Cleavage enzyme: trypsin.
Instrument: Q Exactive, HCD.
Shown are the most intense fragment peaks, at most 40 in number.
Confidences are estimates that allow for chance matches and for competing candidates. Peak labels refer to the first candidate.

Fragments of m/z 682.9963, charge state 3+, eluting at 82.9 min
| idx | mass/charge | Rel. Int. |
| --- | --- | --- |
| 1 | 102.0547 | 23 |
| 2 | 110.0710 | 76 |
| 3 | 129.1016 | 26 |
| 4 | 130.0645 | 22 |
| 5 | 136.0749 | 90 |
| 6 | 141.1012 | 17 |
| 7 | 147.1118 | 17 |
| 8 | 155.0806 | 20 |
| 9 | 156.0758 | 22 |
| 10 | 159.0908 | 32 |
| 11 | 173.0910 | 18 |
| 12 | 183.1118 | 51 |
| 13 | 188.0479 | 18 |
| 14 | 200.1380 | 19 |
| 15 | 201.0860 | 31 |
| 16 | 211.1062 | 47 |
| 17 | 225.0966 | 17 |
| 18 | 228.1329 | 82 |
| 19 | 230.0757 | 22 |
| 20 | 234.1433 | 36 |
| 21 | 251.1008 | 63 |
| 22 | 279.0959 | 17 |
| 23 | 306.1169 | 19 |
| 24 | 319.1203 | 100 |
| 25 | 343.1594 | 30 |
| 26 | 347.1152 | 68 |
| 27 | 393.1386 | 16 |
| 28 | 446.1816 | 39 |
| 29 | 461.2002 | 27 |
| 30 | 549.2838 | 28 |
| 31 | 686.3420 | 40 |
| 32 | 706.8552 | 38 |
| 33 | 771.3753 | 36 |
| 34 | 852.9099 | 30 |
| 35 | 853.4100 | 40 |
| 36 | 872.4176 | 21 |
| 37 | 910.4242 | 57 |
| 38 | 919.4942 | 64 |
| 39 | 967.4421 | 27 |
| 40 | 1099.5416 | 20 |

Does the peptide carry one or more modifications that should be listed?
No, there is none to report.

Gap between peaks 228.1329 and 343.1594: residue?
That is a gap of 115.0265, so it matches aspartate (D) (residue mass 115.0269).

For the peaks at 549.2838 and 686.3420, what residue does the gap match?
Taking the difference yields 137.0582, in agreement with histidine (H), residue mass 137.0589.

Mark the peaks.
ion	m/z
y1 +K	147.1118
y2 +S	234.1433
y5 +SEV	549.2838
y6 +H	686.3420
y7 +W	872.4176
y9 +NL	1099.5416
y12^2 +AEI	706.8552
y13^2 +E	771.3753
y14^2 +Y	852.9099
y15^2 +D	910.4242
y16^2 +N	967.4421
b2 +LN	228.1329
b3 +D	343.1594
y1-H2O	129.1016
b2-NH3	211.1062
a2	200.1380
int EA-CO	173.0910
int EA	201.0860
int HS	225.0966
int ND	230.0757
int DY-CO	251.1008
int DY	279.0959
int NDY	393.1386
E immonium	102.0547
H immonium	110.0710
Y immonium	136.0749
W immonium	159.0908
y14^2 iso1	853.4100

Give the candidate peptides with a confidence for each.
  LNDYEAEINLWHSEVSK (confident)

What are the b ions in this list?
b2 and b3.

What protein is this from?
Vitellogenin domain-containing protein (Bm14109, A0A4E9FEZ1), residues 2181 to 2197.